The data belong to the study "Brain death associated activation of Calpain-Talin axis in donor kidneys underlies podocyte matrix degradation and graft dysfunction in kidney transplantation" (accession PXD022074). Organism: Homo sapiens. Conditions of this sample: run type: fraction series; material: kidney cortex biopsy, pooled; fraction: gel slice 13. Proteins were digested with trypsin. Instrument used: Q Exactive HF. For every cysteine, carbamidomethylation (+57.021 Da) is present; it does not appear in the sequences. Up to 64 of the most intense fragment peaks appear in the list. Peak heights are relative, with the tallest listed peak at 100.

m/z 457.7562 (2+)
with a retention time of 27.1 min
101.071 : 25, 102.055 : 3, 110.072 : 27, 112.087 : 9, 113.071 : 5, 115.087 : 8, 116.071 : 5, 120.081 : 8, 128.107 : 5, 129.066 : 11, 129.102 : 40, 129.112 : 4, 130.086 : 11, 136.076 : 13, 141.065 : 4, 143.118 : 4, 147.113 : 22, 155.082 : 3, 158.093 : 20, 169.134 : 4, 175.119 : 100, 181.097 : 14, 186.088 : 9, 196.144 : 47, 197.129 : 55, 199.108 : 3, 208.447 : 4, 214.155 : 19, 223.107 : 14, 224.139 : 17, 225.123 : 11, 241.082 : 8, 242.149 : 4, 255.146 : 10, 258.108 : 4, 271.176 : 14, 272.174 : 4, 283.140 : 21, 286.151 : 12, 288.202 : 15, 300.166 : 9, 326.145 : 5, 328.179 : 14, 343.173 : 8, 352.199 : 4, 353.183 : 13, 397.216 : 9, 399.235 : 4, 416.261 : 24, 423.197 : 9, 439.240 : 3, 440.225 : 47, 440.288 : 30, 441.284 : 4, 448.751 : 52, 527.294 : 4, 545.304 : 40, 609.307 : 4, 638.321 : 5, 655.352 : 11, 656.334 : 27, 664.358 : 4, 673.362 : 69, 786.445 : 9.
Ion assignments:
* 101.071 = a1
* 102.055 = immonium E
* 112.087 = immonium R-NH3
* 129.112 = immonium R
* 158.093 = y1-NH3
* 175.119 = y1
* 214.155 = a2
* 224.139 = b2-H2O
* 225.123 = b2-NH3
* 242.149 = b2
* 258.108 = QE internal
* 271.176 = y2-NH3
* 288.202 = y2
* 328.179 = y5-H2O++
* 352.199 = b3-H2O
* 353.183 = b3-NH3
* 399.235 = y3-NH3
* 416.261 = y3
* 448.751 = prec-H2O++
* 527.294 = y4-H2O
* 545.304 = y4
* 655.352 = y5-H2O
* 656.334 = y5-NH3
* 673.362 = y5
* 786.445 = y6
Ranked matches:
1) QLQEQIR - very high
PTMs: none
Theoretical neutral mass: 913.4981 Da
Error: -0.3 ppm
Intensity explained: 50%
Bonds covered: 6 of 6
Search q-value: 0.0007
Neutral mass: 913.498 Da
Stretches of unproven order: none